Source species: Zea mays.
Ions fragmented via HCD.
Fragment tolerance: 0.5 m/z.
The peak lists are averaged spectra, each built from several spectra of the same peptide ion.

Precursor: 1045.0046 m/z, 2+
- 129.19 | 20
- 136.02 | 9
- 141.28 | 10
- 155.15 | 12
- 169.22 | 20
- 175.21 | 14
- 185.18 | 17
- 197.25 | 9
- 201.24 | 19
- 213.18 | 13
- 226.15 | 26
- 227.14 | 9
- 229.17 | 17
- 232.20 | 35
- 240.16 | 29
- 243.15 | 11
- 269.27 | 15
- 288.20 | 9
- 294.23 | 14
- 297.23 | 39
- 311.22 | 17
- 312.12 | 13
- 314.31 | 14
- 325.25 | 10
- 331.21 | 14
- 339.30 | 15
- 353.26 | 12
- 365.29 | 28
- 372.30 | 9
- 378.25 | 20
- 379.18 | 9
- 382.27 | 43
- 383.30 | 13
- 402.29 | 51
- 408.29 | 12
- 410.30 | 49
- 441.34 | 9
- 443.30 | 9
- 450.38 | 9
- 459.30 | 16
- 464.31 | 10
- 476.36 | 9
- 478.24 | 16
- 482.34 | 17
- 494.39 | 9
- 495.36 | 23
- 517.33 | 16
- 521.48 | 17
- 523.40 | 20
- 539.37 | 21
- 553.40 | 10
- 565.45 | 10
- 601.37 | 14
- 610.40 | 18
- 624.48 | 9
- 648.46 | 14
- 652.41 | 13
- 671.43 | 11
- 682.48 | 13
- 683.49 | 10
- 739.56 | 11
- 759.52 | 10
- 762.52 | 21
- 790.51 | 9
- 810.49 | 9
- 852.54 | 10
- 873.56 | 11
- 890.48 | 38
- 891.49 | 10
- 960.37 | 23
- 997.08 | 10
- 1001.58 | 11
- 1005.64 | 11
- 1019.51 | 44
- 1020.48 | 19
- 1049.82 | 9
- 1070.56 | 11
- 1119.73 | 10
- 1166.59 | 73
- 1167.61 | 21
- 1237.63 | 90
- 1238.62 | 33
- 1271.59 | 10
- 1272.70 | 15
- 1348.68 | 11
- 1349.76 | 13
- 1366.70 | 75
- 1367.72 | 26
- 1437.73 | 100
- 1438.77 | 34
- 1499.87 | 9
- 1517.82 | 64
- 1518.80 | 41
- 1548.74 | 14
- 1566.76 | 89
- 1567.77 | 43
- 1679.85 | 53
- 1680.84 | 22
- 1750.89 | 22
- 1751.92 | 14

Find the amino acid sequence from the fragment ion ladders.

The neutral mass calculated from the precursor m/z 1045.0046 and charge 2+ is 2087.995 Da.

Reading the y ions from the C-terminus, with water plus a proton (19.018) as the start:
y1 175.21: +156.19 = R
y2 232.20: +56.99 = G
y3 331.21: +99.01 = V
y4 402.29: +71.08 = A
y5 517.33: +115.04 = D
y6 648.46: +131.13 = M
y7 762.52: +114.06 = N
y8 890.48: +127.96 = K/Q
y9 1019.51: +129.03 = E
y10 1166.59: +147.08 = F
y11 1237.63: +71.04 = A
y12 1366.70: +129.07 = E
y13 1437.73: +71.03 = A
y14 1566.76: +129.03 = E
y15 1679.85: +113.09 = L/I
y16 1750.89: +71.04 = A
From the last y ion to the whole peptide (MH+): 338.11 = an unassigned stretch

For the b series, read from the N-terminus and start from a proton (1.007):
b 339.30: +338.29 = an unassigned stretch
b 410.30: +71.00 = A
b 523.40: +113.10 = L/I
b 652.41: +129.01 = E
b 852.54: +200.13 = perhaps A + E, or C + P, or L/I + S, or T + V (order unknown)
b 1070.56: +218.02 = perhaps A + F, or A + M(+15.99), or C + D, or M + S (order unknown)

So far the sequence reads <gap 338.29>ALEAEAFE(K/Q)NMDAVGR, with masses in place of the unread parts. L is written for L/I.

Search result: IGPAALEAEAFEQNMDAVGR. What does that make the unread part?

IGPA accounts for the 338.29 gap (calc. 338.195).
Whole peptide: calculated 2087.995 Da, measured 2087.995.

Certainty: very strong, 99%
Annotated peaks: y13 = 1437.73 | y11 = 1237.63 | y14 = 1566.76 | y12 = 1366.70 | y10 = 1166.59 | y15 = 1679.85 | y4 = 402.29 | b5 = 410.30 | y9 = 1019.51 | a5 = 382.27 | y14 isotope = 1567.77 | y8 = 890.48 | y2 = 232.20 | y13 isotope = 1438.77 | y11 isotope = 1238.62 | a3 = 240.16 | y12 isotope = 1367.72 | a6 = 495.36 | y16 = 1750.89 | y15 isotope = 1680.84 | y7 = 762.52 | y10 isotope = 1167.61 | b6 = 523.40 | y9 isotope = 1020.48 | a4 = 311.22 | y5 = 517.33 | b4 = 339.30 | y14-H2O = 1548.74 | y3 = 331.21 | y16 isotope = 1751.92 | y6 = 648.46 | y1 = 175.21 | b7 = 652.41 | y12-H2O = 1348.68 | b11 = 1070.56 | b9 = 852.54 | y8 isotope = 891.49 | a7 = 624.48